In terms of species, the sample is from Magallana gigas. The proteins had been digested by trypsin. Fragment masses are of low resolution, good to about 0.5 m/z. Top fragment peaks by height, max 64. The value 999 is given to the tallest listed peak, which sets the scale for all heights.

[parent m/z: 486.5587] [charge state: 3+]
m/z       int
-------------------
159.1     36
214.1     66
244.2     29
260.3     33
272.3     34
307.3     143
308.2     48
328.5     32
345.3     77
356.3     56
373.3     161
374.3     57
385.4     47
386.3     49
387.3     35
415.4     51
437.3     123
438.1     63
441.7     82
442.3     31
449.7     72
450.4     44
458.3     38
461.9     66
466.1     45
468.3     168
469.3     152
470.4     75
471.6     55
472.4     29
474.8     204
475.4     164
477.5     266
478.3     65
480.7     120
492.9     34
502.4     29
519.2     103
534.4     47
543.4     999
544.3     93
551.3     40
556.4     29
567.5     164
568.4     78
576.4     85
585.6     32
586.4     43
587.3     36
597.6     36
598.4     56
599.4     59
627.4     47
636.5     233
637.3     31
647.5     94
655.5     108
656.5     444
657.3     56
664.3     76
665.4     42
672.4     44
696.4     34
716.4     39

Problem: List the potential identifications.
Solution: WWTSGALHPDC(cam)K, probability 99%

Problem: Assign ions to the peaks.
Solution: y2 +C(cam)K = 307.3; y4 +PD = 519.2; y10++ = 543.4; y11++ +W = 636.5; b2 +WW = 373.3; b10++ = 576.4; b10-H2O++ = 567.5; b11-H2O++ = 647.5; y5 or b11++ = 656.5; parent-H2O+++ = 480.7; b2 isotope = 374.3

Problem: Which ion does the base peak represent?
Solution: Identity of m/z 543.4: y10++ - the last 10 residues (TSGALHPDCK), charge 2+.

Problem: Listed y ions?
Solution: y2, y4, y10 and y11.

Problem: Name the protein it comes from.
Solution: Acyl-CoA dehydrogenase family member 10 (CGI_10016329, K1PQB4), residues 827 to 838 (other genes whose proteins hold it: 5).